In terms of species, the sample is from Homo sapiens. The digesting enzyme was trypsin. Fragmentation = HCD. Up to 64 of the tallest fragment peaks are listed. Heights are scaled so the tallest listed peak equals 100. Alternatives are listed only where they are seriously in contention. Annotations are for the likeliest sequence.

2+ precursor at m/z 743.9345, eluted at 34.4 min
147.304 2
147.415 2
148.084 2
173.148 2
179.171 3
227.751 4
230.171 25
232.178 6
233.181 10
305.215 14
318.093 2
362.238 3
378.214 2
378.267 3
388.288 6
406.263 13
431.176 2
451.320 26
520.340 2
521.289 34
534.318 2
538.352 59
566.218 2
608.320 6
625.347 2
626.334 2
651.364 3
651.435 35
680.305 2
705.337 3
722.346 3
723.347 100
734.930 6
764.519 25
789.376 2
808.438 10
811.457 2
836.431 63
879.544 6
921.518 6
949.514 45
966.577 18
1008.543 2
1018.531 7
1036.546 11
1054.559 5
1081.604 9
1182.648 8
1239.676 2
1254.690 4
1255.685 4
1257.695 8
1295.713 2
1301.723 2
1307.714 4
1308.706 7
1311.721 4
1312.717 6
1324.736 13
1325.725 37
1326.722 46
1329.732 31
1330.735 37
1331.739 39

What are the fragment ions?
- 451.320: y1 +K[TMTpro]
- 538.352: y2 +S
- 651.435: y3 +I
- 764.519: y4 +I
- 879.544: y5 +D
- 966.577: y6 +S
- 1081.604: y7 +D
- 406.263: b1 +[TMTpro]-T
- 521.289: b2 +D
- 608.320: b3 +S
- 723.347: b4 +D
- 836.431: b5 +I
- 949.514: b6 +I
- 1036.546: b7 +S
- 520.340: y2-H2O
- 705.337: b4-H2O
- 1018.531: b7-H2O
- 378.267: a1
- 808.438: a5
- 921.518: a6
- 734.930: prec-H2O 2+
- 318.093: int. DSD
- 431.176: int. DSDI
- 305.215: intact tag

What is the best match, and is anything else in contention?
[TMTpro]-TDSDIISK[TMTpro] [very high]

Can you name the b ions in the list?
b1, b2, b3, b4, b5, b6 and b7.

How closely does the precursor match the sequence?
Theory gives m/z 743.9341; the error is then +0.6 ppm.